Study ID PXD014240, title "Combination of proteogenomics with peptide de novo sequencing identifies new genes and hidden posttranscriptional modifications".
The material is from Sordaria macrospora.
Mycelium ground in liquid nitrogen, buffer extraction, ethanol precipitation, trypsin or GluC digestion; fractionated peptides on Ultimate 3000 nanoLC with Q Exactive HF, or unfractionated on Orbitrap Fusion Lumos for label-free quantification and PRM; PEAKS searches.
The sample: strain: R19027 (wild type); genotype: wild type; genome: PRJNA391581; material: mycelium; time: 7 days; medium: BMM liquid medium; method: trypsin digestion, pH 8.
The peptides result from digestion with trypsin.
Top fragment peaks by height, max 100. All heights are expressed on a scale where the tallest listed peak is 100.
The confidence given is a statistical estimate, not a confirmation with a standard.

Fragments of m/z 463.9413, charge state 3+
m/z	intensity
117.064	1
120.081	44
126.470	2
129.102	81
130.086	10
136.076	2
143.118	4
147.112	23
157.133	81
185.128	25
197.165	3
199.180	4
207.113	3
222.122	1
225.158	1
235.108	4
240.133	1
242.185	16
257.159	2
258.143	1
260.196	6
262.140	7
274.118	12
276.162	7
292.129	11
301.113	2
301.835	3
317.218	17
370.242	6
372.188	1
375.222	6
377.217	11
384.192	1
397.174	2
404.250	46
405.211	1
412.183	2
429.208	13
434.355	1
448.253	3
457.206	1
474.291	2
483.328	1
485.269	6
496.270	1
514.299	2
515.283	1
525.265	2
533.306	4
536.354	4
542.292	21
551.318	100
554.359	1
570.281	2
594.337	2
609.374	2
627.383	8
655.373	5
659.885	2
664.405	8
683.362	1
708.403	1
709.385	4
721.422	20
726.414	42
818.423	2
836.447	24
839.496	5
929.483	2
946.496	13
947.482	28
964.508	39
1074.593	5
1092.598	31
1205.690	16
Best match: ALLKQDGIFSGLK
Match confidence: firm, 99%
Also possible: none found
Monoisotopic mass: 1388.8028 Da; Error: -0.5 ppm; Bonds covered: 12 of 12; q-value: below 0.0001; Source protein: Uncharacterized protein (SMACR_03826, A0A8S8ZLJ8); Stretches of unproven order: none
Marked peaks: y5 551.318 | y1-H2O 129.102 | a2 157.133 | y4 404.250 | F immonium 120.081 | b7 726.414 | y9 964.508 | y10 1092.598 | y9-NH3 947.482 | b2 185.128 | y8 836.447 | y1 147.112 | y7 721.422 | y3 317.218 | y2-H2O 242.185 | y11 1205.690 | y9-H2O 946.496 | internal-KQDG 429.208 | internal-FSG-H2O 274.118 | internal-FSG 292.129 | y1-NH3 130.086 | y6 664.405 | y5 2+ 276.162 | y2 260.196 | b9-NH3 2+ 485.269 | internal-LKQ 370.242 | y10-H2O 1074.593 | b8 839.496 | b5-H2O 536.354 | internal-FS 235.108 | y5-H2O 533.306 | b7-NH3 709.385 | internal-FS-CO 207.113 | internal-QDG 301.113 | y11-H2O 2+ 594.337 | y12 2+ 659.885 | internal-KQ 257.159 | b7-H2O 708.403 | internal-GIFS 405.211 | internal-SGL-H2O 240.133 | b5 554.359 | internal-KQD 372.188 | internal-LLKQ 483.328 | internal-SGL 258.143